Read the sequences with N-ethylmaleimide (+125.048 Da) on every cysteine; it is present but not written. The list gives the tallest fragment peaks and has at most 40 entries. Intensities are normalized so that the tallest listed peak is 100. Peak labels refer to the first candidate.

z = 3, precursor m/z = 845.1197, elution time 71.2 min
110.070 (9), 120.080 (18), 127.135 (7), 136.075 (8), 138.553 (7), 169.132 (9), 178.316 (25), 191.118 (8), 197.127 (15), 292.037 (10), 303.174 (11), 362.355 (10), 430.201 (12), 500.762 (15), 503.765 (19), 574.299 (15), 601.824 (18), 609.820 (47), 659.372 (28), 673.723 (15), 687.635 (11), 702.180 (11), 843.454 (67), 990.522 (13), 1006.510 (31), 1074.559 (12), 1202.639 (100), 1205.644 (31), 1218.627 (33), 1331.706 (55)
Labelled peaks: y7 659.372 | y9 843.454 | y10 1006.510 | y10^2+ 503.765 | y12 1202.639 | y12^2+ 601.824 | b10^2+ 574.299 | b11 1218.627 | b11^2+ 609.820 | b12 1331.706 | a2 191.118 | int. PV-CO 169.132 | int. PV 197.127 | imm. F 120.080 | imm. Y 136.075
Interpretation: AFTM[Oxidation]QRPSIVALPVYPSPGGTLSK [fairly high]
Modified residues: oxidation on M4
Calculated mass: 2532.3410 Da
Error: -1.5 ppm
Share of listed intensity explained: 70%
Bonds covered: 6 of 23
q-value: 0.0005
Precursor neutral mass: 2532.337 Da
Order not shown by the fragments: A1-V10, P13-V14, P16-S17, P18-K24

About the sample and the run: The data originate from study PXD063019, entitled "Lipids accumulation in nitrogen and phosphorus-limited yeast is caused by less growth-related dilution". The study covers Yarrowia lipolytica and Rhodotorula toruloides. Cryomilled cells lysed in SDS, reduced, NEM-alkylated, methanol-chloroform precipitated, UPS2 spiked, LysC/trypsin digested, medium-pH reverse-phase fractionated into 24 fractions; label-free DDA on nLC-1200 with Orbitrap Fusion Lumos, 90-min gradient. The sample: strain: IFO0880; material: cells; method: label-free data-dependent acquisition, Orbitrap Fusion Lumos. The sample was digested using trypsin. The peptide ions were fragmented by HCD.